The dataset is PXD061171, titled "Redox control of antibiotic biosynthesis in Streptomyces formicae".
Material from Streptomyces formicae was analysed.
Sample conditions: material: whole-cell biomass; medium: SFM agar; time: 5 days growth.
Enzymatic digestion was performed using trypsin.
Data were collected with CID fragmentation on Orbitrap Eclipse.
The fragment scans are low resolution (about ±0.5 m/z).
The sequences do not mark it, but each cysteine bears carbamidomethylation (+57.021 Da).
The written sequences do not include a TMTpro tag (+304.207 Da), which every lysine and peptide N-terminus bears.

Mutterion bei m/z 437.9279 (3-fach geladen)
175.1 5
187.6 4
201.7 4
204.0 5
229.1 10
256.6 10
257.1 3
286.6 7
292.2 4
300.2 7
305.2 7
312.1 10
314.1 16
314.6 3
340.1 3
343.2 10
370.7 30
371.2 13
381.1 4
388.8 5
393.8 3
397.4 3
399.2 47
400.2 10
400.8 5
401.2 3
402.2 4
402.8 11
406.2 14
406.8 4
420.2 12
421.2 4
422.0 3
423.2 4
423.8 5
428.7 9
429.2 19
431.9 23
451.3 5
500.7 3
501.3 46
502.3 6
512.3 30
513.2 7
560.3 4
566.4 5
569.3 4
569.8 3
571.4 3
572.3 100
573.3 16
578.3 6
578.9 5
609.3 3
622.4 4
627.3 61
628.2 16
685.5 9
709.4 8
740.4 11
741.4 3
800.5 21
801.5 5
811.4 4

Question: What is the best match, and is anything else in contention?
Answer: PVALDLSHR
Match confidence: 99%

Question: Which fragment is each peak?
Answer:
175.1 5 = y1
187.6 4 = none
201.7 4 = none
204.0 5 = none
229.1 10 = none
256.6 10 = y4^2
257.1 3 = none
286.6 7 = none
292.2 4 = none
300.2 7 = none
305.2 7 = none
312.1 10 = y2
314.1 16 = y5^2
314.6 3 = none
340.1 3 = none
343.2 10 = b4^2
370.7 30 = y6^2
371.2 13 = none
381.1 4 = none
388.8 5 = none
393.8 3 = none
397.4 3 = none
399.2 47 = y3
400.2 10 = y3+i
400.8 5 = b5^2
401.2 3 = none
402.2 4 = b1
402.8 11 = none
406.2 14 = y7^2
406.8 4 = none
420.2 12 = none
421.2 4 = none
422.0 3 = none
423.2 4 = none
423.8 5 = none
428.7 9 = none
429.2 19 = none
431.9 23 = precursor-H2O^3
451.3 5 = none
500.7 3 = none
501.3 46 = b2
502.3 6 = b2+i
512.3 30 = y4
513.2 7 = y4+i
560.3 4 = none
566.4 5 = none
569.3 4 = b8^2
569.8 3 = none
571.4 3 = none
572.3 100 = b3
573.3 16 = b3+i
578.3 6 = none
578.9 5 = none
609.3 3 = none
622.4 4 = none
627.3 61 = y5
628.2 16 = y5+i
685.5 9 = b4
709.4 8 = none
740.4 11 = y6
741.4 3 = y6+i
800.5 21 = b5
801.5 5 = b5+i
811.4 4 = y7

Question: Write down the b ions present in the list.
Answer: b1, b2, b3, b4, b5 and b8.